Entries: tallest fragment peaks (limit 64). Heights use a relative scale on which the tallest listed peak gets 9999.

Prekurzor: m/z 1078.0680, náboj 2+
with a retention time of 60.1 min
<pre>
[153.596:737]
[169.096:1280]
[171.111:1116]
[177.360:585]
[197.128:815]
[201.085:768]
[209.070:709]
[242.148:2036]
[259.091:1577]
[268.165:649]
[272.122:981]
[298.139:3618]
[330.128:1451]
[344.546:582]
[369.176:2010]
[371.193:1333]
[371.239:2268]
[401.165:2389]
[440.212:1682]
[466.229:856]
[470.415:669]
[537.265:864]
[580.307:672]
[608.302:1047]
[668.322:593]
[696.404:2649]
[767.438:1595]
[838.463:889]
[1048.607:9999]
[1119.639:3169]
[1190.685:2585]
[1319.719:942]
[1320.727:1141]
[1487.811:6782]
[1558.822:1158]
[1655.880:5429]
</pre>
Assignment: VAAEEPAPAEAAPLAAPVEPVR
Match confidence: confident
Modified residues: none; Bond coverage: 14 of 21; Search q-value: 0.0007; Taxon: Nitrospira moscoviensis; Precursor neutral mass: 2154.121 Da
Explained peaks:
ion	m/z
int PA	169.096
b2	171.111
int PV	197.128
int AE	201.085
b3	242.148
int EE	259.091
int APV	268.165
int AAE	272.122
int EPA	298.139
int AEE	330.128
int APAE	369.176
b4	371.193
y3	371.239
int AAEE	401.165
int PAEAA	440.212
int PAPAE	466.229
int PAPAEA	537.265
b7	668.322
y6	696.404
y7	767.438
y8	838.463
y10	1048.607
y11	1119.639
y12	1190.685
y13	1319.719
y13 iso1	1320.727
y15	1487.811
y16	1558.822
b18	1655.880

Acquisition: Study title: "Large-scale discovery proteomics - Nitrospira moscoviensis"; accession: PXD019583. Species of origin: Nitrospira moscoviensis. Experimental condition: run type: fraction series; strain: M-1; genome: NZ_CP011801.1; material: cells; medium: NOB mineral salts medium with nitrite; setting: membrane bioreactor, steady state; extract: soluble protein fraction, high pH reversed-phase fractionated; fraction: high pH fraction 2. Digestion enzyme: trypsin. Instrument used: Q Exactive.